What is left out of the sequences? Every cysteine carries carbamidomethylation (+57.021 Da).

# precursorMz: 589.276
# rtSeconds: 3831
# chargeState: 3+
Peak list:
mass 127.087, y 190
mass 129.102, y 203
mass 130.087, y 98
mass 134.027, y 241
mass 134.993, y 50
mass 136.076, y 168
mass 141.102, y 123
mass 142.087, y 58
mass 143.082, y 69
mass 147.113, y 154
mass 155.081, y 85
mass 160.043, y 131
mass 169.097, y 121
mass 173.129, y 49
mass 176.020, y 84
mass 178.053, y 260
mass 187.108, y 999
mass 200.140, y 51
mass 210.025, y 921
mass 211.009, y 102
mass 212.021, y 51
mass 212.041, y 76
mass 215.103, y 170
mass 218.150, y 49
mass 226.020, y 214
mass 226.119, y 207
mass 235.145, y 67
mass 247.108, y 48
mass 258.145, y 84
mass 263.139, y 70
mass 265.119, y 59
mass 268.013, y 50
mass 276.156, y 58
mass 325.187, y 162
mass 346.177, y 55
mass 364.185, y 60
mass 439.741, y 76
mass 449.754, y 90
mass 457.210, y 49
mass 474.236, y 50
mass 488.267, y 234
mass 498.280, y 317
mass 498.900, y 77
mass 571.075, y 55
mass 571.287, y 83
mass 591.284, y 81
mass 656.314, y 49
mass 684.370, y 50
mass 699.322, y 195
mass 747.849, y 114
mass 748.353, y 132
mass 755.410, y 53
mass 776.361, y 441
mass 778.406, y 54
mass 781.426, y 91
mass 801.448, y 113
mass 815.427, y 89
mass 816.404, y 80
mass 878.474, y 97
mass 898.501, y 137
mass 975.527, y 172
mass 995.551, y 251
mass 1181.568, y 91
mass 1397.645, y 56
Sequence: DVGPSESECRPYIEK (near certain, 99%)
Molecular formula: C74H116N20O28S | Calculated monoisotopic mass: 1764.7989 Da | Matched intensity: 35% | Backbone bonds with an ion: 6 of 14 | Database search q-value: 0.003
Matched peaks: 129.102: y(1)-H2O+; 130.087: y(1)-NH3+; 136.076: Imm-Y; 147.113: y(1)+; 187.108: a(2)+; 215.103: b(2)+; 258.145: y(2)-H2O+; 276.156: y(2)+; 498.900: y(12)+++; 591.284: y(9)++; 699.322: y(11)++; 747.849: y(12)++; 748.353: y(12)++ iso1; 776.361: y(13)++; 1181.568: y(9)+; 1397.645: y(11)+

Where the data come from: Sample: Drosophila melanogaster. Digestion enzyme: trypsin. The mass spectrometer was Q Exactive.